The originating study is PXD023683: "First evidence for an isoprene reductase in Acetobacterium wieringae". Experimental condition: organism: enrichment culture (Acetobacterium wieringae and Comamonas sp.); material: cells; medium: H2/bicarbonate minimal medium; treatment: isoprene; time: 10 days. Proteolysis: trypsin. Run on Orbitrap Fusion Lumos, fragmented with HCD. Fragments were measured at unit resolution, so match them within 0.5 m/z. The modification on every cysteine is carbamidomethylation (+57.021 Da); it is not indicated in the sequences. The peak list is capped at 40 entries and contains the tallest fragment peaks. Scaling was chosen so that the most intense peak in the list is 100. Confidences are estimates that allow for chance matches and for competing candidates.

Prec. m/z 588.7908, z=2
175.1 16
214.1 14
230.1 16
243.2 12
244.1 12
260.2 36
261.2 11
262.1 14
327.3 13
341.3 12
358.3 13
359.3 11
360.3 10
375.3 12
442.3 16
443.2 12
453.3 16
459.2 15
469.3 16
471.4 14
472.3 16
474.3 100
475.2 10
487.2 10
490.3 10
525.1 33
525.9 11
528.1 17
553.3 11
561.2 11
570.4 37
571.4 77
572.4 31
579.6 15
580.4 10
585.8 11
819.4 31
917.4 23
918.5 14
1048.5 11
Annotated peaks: 260.2: y2 +IK | 375.3: y3 +D | 490.3: y4 +D | 561.2: y5 +A | 819.4: y7 +EE | 474.3: y8(2+) +K | 1048.5: y9 +T | 525.1: y9(2+) | 230.1: b3 +GAT | 358.3: b4 +K | 487.2: b5 +E | 244.1: b5(2+) | 917.4: b9 | 243.2: y2-17 | 472.3: y4-18 | 341.3: b4-17 | 469.3: b5-18 | 459.2: b9(2+) or a5 | 579.6: p-18(2+) | 918.5: b9 iso1
Proposed peptide: GATKEEADDIK
Match probability: 0.99
Other possibilities: nothing close
Mods: none
Chemical formula: C48H81N13O21
Matched intensity: 54%
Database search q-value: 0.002
Cleavage: one end was not made by the enzyme
Residues whose order the peaks leave open: G1-A2, I10-K11